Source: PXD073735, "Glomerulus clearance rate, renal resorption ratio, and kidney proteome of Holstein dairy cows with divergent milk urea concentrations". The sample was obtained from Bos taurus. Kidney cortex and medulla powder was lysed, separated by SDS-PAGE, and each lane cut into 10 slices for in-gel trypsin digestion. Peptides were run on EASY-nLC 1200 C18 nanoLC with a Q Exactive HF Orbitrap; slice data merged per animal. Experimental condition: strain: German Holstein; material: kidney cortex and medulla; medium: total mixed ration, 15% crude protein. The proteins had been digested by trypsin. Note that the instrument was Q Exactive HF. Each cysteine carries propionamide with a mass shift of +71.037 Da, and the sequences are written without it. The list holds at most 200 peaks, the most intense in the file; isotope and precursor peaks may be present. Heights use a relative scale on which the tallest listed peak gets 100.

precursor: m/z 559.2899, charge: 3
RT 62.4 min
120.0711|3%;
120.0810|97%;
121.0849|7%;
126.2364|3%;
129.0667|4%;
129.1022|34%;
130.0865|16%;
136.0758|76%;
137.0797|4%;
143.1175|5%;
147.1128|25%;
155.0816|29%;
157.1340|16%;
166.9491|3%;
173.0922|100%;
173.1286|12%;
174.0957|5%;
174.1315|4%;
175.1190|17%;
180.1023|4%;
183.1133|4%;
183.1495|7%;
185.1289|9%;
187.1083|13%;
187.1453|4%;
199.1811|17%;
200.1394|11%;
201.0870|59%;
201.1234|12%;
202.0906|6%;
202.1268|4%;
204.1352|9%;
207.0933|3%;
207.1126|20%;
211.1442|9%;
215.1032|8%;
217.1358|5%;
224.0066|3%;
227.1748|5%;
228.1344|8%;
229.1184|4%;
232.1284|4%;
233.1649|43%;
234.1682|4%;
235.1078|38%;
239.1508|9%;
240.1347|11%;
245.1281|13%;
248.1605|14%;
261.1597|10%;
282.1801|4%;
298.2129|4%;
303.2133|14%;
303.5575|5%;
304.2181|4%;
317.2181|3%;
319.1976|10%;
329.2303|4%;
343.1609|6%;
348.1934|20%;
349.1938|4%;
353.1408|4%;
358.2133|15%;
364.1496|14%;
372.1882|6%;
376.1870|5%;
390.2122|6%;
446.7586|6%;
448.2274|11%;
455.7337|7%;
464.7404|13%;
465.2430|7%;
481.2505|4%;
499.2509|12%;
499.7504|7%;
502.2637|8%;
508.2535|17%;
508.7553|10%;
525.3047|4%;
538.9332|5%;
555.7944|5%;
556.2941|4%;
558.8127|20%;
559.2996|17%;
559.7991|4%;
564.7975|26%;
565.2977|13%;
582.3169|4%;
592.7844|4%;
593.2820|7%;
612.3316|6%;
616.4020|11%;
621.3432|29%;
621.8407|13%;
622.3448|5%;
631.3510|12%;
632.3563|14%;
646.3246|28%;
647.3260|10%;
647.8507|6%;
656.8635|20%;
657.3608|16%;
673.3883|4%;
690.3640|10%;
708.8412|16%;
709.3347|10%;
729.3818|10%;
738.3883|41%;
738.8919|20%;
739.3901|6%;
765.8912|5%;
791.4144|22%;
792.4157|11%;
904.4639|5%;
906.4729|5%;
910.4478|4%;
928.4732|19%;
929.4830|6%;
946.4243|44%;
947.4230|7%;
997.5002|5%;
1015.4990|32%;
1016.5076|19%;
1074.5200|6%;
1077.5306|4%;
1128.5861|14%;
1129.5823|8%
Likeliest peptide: AEYALLSHTLEEATK [confident]
Modifications: none
Molecular formula: C74H118N18O26
Theoretical neutral mass: 1674.8465 Da
Mass error: +0.8 ppm
Matched intensity: 58%
Bonds covered: 11 of 14
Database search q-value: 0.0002
Protein's organism: Bos taurus
Observed mass: 1674.848 Da
Matched peaks: 129.1022 -> y1-H2O+, 130.0865 -> y1-NH3+, 136.0758 -> Y immonium, 137.0797 -> Y immonium isotope, 147.1128 -> y1+, 157.1340 -> internal AL-CO, 173.0922 -> a2+, 173.1286 -> internal LS-CO, 174.0957 -> a2+ isotope, 183.1133 -> internal LS-H2O, 185.1289 -> internal AL, 199.1811 -> internal LL-CO, 201.0870 -> b2+, 201.1234 -> internal LS, 202.0906 -> b2+ isotope, 202.1268 -> internal LS isotope, 207.1126 -> internal YA-CO, 227.1748 -> internal LL, 235.1078 -> internal YA, 248.1605 -> y2+, 298.2129 -> internal ALL, 319.1976 -> y3+, 348.1934 -> internal YAL, 349.1938 -> internal YAL isotope, 364.1496 -> b3+, 455.7337 -> y8-H2O++, 464.7404 -> y8++, 465.2430 -> y8++ isotope, 499.2509 -> y9-H2O++, 499.7504 -> y9-H2O++ isotope, 508.2535 -> y9++, 508.7553 -> y9++ isotope, 555.7944 -> y10-H2O++, 556.2941 -> y10-H2O++ isotope, 564.7975 -> y10++, 565.2977 -> y10++ isotope, 612.3316 -> y11-H2O++, 621.3432 -> y11++, 621.8407 -> y11++ isotope, 622.3448 -> y11++ 2nd isotope, 647.8507 -> y12-H2O++, 656.8635 -> y12++, 657.3608 -> y12++ isotope, 690.3640 -> y6+, 729.3818 -> y13-H2O++, 738.3883 -> y13++, 738.8919 -> y13++ isotope, 739.3901 -> y13++ 2nd isotope, 791.4144 -> y7+, 792.4157 -> y7+ isotope, 928.4732 -> y8+, 929.4830 -> y8+ isotope, 997.5002 -> y9-H2O+, 1015.4990 -> y9+, 1016.5076 -> y9+ isotope, 1128.5861 -> y10+, 1129.5823 -> y10+ isotope